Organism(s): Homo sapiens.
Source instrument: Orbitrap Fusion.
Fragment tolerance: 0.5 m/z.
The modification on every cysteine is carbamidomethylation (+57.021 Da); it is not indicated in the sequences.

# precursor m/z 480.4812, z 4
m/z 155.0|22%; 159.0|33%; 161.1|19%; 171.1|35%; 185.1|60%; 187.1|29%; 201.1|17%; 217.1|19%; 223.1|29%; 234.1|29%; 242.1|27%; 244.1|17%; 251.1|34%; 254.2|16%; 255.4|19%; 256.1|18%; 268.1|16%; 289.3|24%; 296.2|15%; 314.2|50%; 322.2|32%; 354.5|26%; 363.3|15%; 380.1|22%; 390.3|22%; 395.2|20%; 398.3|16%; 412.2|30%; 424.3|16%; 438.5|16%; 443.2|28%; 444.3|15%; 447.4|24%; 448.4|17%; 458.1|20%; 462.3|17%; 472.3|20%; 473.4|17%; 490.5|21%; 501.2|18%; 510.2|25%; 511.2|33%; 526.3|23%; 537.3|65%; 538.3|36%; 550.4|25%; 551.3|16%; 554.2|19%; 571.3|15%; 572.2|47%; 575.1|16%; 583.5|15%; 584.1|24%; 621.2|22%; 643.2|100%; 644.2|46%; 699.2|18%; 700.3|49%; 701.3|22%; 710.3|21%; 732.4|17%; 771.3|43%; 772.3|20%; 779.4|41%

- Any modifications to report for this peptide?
  Yes, list a heavy SILAC label on K2, a heavy SILAC label on K11 and a heavy SILAC label on R16.

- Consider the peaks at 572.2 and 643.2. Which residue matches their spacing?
  The separation is 71.0, consistent with alanine (A) at residue mass 71.0.

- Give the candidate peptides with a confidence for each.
  MK(+8)QDLEDASNK(+8)AEEER(+10) (almost certain)

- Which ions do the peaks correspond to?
  185.1 (y_1), 314.2 (y_2), 443.2 (y_3), 572.2 (y_4), 643.2 (y_5), 322.2 (y_5 2+), 779.4 (y_6), 390.3 (y_6 2+), 447.4 (y_7 2+), 526.3 (y_9 2+), 268.1 (b_2), 511.2 (b_4), 256.1 (b_4 2+), 296.2 (y_2-H2O), 251.1 (b_2-NH3), 644.2 (y_5 iso1)

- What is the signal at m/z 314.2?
  What appears at m/z 314.2 is y_2, namely the last 2 residues (ER), charge 1+.